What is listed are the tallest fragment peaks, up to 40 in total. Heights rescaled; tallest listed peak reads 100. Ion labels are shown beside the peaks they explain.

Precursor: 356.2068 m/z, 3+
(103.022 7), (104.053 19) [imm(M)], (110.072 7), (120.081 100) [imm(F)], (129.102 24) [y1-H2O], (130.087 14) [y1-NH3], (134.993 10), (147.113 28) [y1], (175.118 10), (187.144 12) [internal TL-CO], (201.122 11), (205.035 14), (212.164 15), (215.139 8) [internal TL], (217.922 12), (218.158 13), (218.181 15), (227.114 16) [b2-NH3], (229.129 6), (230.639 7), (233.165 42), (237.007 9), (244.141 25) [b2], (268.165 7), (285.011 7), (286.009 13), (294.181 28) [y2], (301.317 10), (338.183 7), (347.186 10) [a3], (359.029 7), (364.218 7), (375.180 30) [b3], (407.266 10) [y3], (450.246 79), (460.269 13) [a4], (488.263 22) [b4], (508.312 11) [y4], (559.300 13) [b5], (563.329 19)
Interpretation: SRMLATLFK
ID confidence: 99%
Other contenders: none
PTMs: none
Molecular formula: C48H83N13O12S
Calculated monoisotopic mass: 1065.6005 Da
Share of listed intensity explained: 54%
Backbone bonds with an ion: 7 of 8
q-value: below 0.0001
Protein match: COP9 signalosome complex subunit 4 (Cops4, O88544)
Protein positions: 243-251
Order not shown by the fragments: S1-R2

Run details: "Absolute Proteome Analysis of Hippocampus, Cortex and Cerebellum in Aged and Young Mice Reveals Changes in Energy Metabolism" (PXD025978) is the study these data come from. The sample was obtained from Mus musculus. Brain regions lysed in SDS; MED FASP digestion with LysC then trypsin without cysteine alkylation; LC-MS/MS on Q Exactive HF; MaxQuant analysis with total protein approach quantification. Recorded for this sample: strain: C57BL/10J; extract: SDS lysate, MED FASP LysC and trypsin digest. The digest was prepared with trypsin. Spectra were acquired by HCD fragmentation; the instrument was Q Exactive HF.